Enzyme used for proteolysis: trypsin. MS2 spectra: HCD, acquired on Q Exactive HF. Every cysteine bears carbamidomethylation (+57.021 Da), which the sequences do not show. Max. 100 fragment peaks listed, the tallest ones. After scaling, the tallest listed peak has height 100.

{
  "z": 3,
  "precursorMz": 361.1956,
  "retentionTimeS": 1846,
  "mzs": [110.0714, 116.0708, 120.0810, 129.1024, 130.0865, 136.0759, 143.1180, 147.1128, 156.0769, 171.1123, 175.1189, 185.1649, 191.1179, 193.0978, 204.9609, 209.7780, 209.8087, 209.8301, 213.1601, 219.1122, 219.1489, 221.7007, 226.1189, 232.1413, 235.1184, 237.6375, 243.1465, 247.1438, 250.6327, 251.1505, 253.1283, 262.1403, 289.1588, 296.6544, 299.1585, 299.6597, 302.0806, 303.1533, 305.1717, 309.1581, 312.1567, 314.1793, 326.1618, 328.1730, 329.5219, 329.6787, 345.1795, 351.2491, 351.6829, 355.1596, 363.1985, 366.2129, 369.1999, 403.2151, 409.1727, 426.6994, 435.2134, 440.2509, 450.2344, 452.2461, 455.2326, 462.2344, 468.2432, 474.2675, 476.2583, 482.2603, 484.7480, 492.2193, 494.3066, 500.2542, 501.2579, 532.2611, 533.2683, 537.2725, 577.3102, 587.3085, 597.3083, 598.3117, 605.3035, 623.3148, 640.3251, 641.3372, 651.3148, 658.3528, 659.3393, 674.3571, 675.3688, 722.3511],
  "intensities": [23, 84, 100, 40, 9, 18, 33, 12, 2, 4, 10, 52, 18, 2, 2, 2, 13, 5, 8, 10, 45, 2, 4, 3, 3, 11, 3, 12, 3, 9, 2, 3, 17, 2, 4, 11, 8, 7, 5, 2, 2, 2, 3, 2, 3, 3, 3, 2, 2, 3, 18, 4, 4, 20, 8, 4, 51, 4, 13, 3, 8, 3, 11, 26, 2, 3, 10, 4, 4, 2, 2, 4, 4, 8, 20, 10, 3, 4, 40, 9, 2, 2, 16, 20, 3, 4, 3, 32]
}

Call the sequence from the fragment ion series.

The precursor ion at m/z 361.1956 carries charge 3+, so its neutral mass is 1080.565 Da.

y ladder, starting at 19.018 for water plus a proton, read from the C-terminus:
y1 147.1128: +128.0950 = K
y2 262.1403: +115.0275 = D
y3 409.1727: +147.0324 = M(+15.99)
y4 537.2725: +128.0998 = K
y5 651.3148: +114.0423 = N
y6 722.3511: +71.0363 = A
Mass difference, last y ion to MH+: 359.22 = an open gap

That gives (359.22 Da)ANKM[Oxidation]DK; these steps do not settle the rest.

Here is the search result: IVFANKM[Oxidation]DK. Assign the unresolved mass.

IVF accounts for the 359.22 gap (calc. 359.221).
Peptide mass: 1080.564 Da (calculated).

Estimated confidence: 99%
Ions assigned:
ion	m/z
imm(F)	120.0810
y1-H2O	129.1024
y1-NH3	130.0865
y1	147.1128
a2	185.1649
b2	213.1601
y2	262.1403
y5++	326.1618
y3-CH4SO	345.1795
y7-CH4SO++	403.2151
y3	409.1727
y7-NH3++	426.6994
y7++	435.2134
y8++	484.7480
y4	537.2725
y5	651.3148
y6-CH4SO	658.3528
y6	722.3511